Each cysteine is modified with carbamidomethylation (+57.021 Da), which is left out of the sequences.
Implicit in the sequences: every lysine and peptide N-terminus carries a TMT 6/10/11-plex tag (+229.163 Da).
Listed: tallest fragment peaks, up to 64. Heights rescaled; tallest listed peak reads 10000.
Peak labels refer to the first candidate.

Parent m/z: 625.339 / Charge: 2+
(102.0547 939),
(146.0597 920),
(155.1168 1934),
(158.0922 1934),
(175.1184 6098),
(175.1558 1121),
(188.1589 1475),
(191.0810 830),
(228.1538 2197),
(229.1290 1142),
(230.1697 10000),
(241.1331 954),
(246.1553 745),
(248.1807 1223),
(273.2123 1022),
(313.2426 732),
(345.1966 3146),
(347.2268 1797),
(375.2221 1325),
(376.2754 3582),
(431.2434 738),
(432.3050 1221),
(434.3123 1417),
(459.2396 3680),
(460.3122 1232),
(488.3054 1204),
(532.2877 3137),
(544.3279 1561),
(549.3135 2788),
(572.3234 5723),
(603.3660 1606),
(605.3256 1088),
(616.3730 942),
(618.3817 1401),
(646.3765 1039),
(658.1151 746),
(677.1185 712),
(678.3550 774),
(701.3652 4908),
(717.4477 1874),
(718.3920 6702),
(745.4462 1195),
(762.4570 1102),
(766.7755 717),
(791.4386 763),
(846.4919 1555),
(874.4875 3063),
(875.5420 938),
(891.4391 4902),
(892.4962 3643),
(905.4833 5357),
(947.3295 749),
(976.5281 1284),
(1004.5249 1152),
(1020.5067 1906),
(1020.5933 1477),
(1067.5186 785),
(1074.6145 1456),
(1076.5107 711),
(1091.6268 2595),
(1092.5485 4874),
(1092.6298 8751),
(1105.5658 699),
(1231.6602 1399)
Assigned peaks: 175.1184 -> y(1) +R; 246.1553 -> y(2) +A; 549.3135 -> y(4) +W[Trp->Kynurenin]L; 678.3550 -> y(5) +E; 791.4386 -> y(6) +L; 905.4833 -> y(7) +N; 345.1966 -> b(1) +D; 459.2396 -> b(2) +N; 572.3234 -> b(3) +L; 701.3652 -> b(4) +E; 891.4391 -> b(5) +W[Trp->Kynurenin]; 1004.5249 -> b(6) +L; 158.0922 -> y(1)-17; 229.1290 -> y(2)-17; 532.2877 -> y(4)-17; 431.2434 -> a(2); 544.3279 -> a(3); 976.5281 -> a(6); 102.0547 -> immonium E; 230.1697 -> whole tag
Top hit: DNLEW[Trp->Kynurenin]LAR - 0.90
Modifications: oxidation to kynurenine on W5; Formula: C52[13C]4H89N14[15N]O17; Calculated mass: 1248.6665 Da; Explained intensity: 44%; Cleavages seen: 7 of 7; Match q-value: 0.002; Protein match: 26S proteasome non-ATPase regulatory subunit 1 (Psmd1, Q3TXS7); Residues: 388-395; Species: Mus musculus

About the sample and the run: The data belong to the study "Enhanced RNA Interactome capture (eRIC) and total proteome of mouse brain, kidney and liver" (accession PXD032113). The sample was taken from Mus musculus. The sample: strain: C57BL/6J; genotype: wild type. Digestion enzyme: trypsin. Acquisition was done on Orbitrap Fusion Lumos.